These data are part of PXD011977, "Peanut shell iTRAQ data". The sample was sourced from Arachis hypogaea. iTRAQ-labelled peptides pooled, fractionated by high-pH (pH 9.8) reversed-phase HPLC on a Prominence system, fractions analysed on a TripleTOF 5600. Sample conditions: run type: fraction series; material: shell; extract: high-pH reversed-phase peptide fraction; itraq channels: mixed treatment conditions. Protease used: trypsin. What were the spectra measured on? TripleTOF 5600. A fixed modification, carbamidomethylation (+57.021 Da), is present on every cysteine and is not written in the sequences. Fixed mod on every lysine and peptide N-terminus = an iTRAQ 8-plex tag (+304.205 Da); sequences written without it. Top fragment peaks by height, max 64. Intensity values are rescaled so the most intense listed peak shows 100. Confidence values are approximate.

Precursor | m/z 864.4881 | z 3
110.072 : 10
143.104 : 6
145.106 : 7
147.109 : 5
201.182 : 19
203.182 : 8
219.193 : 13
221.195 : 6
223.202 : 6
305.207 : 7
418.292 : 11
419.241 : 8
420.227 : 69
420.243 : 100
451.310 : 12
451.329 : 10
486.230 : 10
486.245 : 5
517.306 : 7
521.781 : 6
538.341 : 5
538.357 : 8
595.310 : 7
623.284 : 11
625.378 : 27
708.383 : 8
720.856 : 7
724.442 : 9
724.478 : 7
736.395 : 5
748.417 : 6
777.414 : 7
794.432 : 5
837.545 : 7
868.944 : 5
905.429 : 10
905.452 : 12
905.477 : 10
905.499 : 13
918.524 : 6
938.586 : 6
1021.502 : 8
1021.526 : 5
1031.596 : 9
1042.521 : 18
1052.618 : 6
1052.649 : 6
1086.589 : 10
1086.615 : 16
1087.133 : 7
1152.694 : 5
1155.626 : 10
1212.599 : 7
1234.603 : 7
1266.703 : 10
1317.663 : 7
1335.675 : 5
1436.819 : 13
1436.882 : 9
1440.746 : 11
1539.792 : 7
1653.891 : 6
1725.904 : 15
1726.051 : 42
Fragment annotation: 451.310 is y1, 538.357 is y2, 625.378 is y3, 724.442 is y4, 837.545 is y5, 938.586 is y6, 1052.618 is y7, 1266.703 is y9, 1436.819 is y11, 1086.589 is y17(2+), 420.243 is b1, 777.414 is b4, 905.477 is b5, 1042.521 is b6, 1155.626 is b7, 1440.746 is b10, 1539.792 is b11, 868.944 is b13-H2O(2+), 486.230 is internal PPYQ, 110.072 is immonium H
Candidate sequences:
1. DPPYQHIGIDVNTLVSSK - firm, 99%
Modifications: only the fixed ones; Chemical formula: C102[13C]14H187N29[15N]2O35; Calculated mass: 2590.4216 Da; Mass error: +8.0 ppm; Matched intensity: 40%; Bonds covered: 14 of 17; From protein: Legume lectin domain-containing protein (Ahy_A09g041435, A0A445BCS5); Order not shown by the fragments: P2-Y4, G8-I9